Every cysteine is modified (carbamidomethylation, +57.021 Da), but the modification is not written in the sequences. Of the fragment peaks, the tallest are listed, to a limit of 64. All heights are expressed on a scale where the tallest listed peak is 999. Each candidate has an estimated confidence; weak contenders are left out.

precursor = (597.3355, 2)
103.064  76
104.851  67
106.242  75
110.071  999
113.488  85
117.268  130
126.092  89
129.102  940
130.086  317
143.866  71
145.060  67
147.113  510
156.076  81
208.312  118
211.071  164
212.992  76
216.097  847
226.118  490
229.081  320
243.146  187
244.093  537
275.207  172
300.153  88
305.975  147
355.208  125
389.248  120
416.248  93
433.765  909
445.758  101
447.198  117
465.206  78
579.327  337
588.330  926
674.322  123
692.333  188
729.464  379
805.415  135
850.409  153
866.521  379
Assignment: [Acetyl]-EGVHGGLINKK [0.70]; none of these [0.30]
Fragment assignments: y1 (147.113), y2 (275.207), y3 (389.248), y7 (729.464), y8 (866.521), y8(2+) (433.765), b2 (229.081), b4 (465.206), b7 (692.333), b8 (805.415), y1-H2O (129.102), y1-NH3 (130.086), b2-H2O (211.071), b4-H2O (447.198), b7-H2O (674.322), a3 (300.153), prec-H2O(2+) (588.330), int. NK (243.146), imm. H (110.071)

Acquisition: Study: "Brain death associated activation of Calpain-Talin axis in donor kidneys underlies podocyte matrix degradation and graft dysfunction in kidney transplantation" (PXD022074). Species of origin: Homo sapiens. Conditions of this sample: run type: fraction series; material: kidney cortex biopsy, pooled; fraction: gel slice 23. The protease used was trypsin. Acquired on Q Exactive HF.